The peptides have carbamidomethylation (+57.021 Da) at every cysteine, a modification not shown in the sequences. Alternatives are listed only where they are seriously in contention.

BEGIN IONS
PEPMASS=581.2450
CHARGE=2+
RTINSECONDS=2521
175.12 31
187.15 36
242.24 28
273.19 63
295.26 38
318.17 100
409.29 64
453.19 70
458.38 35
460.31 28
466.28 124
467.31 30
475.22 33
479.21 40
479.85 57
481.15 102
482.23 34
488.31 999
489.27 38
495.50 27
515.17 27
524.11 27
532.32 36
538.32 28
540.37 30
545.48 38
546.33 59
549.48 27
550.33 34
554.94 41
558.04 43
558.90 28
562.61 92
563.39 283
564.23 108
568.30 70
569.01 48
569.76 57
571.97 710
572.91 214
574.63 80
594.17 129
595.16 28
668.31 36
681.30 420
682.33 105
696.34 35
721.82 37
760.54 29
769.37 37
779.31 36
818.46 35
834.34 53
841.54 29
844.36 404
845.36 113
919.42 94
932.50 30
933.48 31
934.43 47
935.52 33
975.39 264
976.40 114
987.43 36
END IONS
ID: SVMYSQCMR (99%)
Mods: only the fixed ones | Formula: C46H76N14O15S3 | Precursor error: -1.9 ppm | Intensity explained: 65% | Bond coverage: 6 of 8 | Observed mass: 1160.475 Da | Order not fixed by the main ion series: S1-V2, C7-M8
Peaks accounted for:
- 175.12: y1
- 466.28: y3
- 594.17: y4
- 681.30: y5
- 844.36: y6
- 975.39: y7
- 488.31: y7++
- 187.15: b2
- 318.17: b3
- 481.15: b4
- 568.30: b5
- 696.34: b6
- 987.43: b8
- 550.33: b5-H2O
- 453.19: a4
- 668.31: a6
- 571.97: parent-H2O++
- 467.31: y3 isotope
- 482.23: b4 isotope
- 595.16: y4 isotope
- 682.33: y5 isotope
- 845.36: y6 isotope
- 976.40: y7 isotope

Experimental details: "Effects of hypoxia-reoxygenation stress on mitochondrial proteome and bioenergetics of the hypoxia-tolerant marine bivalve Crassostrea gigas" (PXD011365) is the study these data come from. The sample material stems from Magallana gigas. Experimental condition: material: gill mitochondria; extract: phosphoprotein-enriched mitochondrial proteins. Cleaved with trypsin. Dissociation method: CID. Fragment tolerance: 0.5 m/z.